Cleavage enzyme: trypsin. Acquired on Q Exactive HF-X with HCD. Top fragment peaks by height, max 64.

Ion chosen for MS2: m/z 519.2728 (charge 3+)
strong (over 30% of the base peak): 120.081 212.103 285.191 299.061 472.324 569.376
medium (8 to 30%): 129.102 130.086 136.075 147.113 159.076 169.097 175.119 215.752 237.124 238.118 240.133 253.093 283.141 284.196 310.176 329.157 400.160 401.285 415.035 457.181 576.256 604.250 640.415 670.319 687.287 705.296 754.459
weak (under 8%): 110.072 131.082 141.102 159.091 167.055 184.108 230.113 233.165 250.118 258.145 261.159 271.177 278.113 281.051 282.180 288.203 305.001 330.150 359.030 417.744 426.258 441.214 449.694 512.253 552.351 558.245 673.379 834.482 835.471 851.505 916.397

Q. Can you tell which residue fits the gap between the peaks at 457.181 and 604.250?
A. The gap comes to 147.069. The residue that fits is phenylalanine (F), residue mass 147.068.

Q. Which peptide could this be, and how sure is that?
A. DHFGFTPNAPAILR
Confidence in the match: 99%
Other contenders: none

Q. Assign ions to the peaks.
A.
175.119: y1
288.203: y2
401.285: y3
472.324: y4
569.376: y5
285.191: y5++
640.415: y6
754.459: y7
851.505: y8
426.258: y8++
253.093: b2
400.160: b3
457.181: b4
604.250: b5
705.296: b6
916.397: b8
271.177: y2-NH3
552.351: y5-NH3
834.482: y8-NH3
417.744: y8-NH3++
687.287: b6-H2O
449.694: b8-H2O++
576.256: a5
141.102: internal AP-CO
169.097: internal AP
184.108: internal PN-CO
212.103: internal PN
240.133: internal APA
282.180: internal PAI
283.141: internal PNA
110.072: H immonium
120.081: F immonium

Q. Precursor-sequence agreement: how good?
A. Theoretical m/z 519.2720; mass error +1.5 ppm.

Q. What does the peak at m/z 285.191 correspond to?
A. At m/z 285.191: y5++, corresponding to the last 5 residues (PAILR), charge 2+.

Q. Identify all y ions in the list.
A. y1, y2, y3, y4, y5, y6, y7 and y8.